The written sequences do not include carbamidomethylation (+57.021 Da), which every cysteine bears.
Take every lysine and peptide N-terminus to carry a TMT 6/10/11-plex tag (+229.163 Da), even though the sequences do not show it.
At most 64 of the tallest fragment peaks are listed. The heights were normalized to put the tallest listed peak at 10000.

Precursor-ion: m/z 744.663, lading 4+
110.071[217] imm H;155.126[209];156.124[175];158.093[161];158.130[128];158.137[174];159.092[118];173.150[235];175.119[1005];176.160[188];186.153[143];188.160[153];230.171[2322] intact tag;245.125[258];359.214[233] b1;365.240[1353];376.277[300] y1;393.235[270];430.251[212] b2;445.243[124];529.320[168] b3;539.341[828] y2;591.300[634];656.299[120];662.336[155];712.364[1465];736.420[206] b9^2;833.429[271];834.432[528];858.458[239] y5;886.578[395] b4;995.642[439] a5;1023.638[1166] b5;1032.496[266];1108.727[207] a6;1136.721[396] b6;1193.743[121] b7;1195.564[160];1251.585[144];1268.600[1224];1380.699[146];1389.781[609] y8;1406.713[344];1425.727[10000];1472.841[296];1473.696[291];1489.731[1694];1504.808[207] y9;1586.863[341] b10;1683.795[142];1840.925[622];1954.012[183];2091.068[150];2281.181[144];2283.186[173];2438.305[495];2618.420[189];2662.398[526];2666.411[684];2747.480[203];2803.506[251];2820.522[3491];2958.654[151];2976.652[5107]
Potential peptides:
  EAVKHIGYDDSSKGFDYK (high, 90%)
Share of listed intensity explained: 20%
Bonds covered: 12 of 17
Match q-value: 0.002
From protein: S-adenosylmethionine synthase isoform type-2 (MAT2A, P31153)
Taxon: Homo sapiens
Observed mass: 2974.623 Da
Residues the ladder does not order: Y8-D9, S11-K13, G14-D16

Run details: The origin of the sample is Homo sapiens. Sample details: strain: iPSC line with NKX2-1 GFP and SFTPC tdTomato reporters; material: iPSC-derived alveolar epithelial type 2 cells; genotype: doxycycline-inducible KRAS G12D in AAVS1; extract: whole proteome; tmt mix: doxycycline vs vehicle. The digest was prepared with trypsin. What were the spectra measured on? Q Exactive HF-X. These are deconvoluted peaks, so an ion of higher charge, the precursor included, can appear at its 1+ m/z.